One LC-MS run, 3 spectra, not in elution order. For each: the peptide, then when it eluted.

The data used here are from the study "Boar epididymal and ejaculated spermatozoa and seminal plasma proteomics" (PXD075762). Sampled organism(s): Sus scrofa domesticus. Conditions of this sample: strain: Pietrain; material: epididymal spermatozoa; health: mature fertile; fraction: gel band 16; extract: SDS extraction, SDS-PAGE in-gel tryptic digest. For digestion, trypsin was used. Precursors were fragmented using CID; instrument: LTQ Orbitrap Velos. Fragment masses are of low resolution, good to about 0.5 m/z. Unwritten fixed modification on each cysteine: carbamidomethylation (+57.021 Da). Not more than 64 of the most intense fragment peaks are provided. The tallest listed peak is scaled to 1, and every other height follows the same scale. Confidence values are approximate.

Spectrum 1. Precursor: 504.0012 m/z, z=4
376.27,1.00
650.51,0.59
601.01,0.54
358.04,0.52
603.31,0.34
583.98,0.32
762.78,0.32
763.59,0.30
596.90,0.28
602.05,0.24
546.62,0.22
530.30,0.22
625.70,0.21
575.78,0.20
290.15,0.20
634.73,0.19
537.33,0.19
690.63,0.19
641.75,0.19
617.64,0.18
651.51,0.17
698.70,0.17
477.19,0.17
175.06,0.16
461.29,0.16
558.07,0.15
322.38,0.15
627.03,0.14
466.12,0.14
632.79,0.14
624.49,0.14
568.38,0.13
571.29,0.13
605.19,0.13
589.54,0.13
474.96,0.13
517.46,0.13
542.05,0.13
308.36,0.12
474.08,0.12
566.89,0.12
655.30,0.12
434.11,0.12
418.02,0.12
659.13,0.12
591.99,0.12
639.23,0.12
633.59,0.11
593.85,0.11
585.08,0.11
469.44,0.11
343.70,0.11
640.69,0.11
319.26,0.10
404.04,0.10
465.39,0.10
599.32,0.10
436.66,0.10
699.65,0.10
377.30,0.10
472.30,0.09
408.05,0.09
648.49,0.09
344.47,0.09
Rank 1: VGHVHLAPSHQSCNLGSGR - high
What each peak is: y1 = 175.06 | y3 = 319.26 | y4 = 376.27 | y6 = 603.31 | y12++ = 650.51 | b5 = 530.30 | b6++ = 322.38 | b7++ = 358.04 | b14++ = 762.78 | y4 13C = 377.30
Retention time: 25.4 min

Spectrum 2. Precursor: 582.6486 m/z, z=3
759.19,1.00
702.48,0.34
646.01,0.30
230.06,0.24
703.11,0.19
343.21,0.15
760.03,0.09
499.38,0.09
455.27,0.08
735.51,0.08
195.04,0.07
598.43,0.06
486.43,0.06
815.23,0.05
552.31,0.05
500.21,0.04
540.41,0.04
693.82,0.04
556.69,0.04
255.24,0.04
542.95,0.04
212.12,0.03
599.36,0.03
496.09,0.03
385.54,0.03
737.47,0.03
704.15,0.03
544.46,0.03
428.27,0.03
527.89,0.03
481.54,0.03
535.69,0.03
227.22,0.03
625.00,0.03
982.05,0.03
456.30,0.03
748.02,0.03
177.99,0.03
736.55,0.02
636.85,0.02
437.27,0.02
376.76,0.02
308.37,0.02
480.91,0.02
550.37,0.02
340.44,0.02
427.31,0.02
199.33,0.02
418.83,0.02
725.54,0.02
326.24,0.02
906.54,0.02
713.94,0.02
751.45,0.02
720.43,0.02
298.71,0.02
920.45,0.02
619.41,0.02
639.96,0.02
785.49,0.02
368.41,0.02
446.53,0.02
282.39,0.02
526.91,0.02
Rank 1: TQILYTQYHVNPLR - high
What each peak is: y4 = 499.38 | y5 = 598.43 | y6 = 735.51 | y10++ = 646.01 | y11++ = 702.48 | y12++ = 759.19 | b2 = 230.06 | b3 = 343.21 | b5 = 619.41 | b6 = 720.43 | b2-H2O = 212.12 | b3-NH3 = 326.24 | y6 13C = 736.55
Retention time: 49.0 min

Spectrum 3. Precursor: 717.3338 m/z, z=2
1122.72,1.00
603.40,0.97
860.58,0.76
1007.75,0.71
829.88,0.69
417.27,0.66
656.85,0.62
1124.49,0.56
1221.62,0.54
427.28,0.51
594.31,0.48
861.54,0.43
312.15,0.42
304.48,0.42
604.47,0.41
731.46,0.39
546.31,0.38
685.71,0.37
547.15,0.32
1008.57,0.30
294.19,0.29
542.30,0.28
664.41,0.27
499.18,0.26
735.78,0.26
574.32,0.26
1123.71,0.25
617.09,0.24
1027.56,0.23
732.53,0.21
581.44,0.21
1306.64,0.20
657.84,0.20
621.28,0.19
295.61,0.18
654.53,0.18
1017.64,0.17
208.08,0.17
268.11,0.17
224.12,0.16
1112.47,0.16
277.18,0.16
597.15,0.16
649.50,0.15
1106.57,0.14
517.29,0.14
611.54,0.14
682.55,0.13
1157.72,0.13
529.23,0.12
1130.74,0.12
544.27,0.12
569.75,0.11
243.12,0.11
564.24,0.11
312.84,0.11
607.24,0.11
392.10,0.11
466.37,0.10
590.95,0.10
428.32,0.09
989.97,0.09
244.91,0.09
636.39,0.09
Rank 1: DPVDFEQWIER - fairly high
What each peak is: y2 = 304.48 | y3 = 417.27 | y4 = 603.40 | y5 = 731.46 | y6 = 860.58 | y7 = 1007.75 | y8 = 1122.72 | y9 = 1221.62 | y9++ = 611.54 | b3 = 312.15 | b4 = 427.28 | b5 = 574.32 | b8 = 1017.64 | b9 = 1130.74 | b3-H2O = 294.19 | b9-H2O = 1112.47 | b4 13C = 428.32 | y4 13C = 604.47 | y5 13C = 732.53 | y6 13C = 861.54 | y7 13C = 1008.57 | y8 13C = 1123.71
Retention time: 78.3 min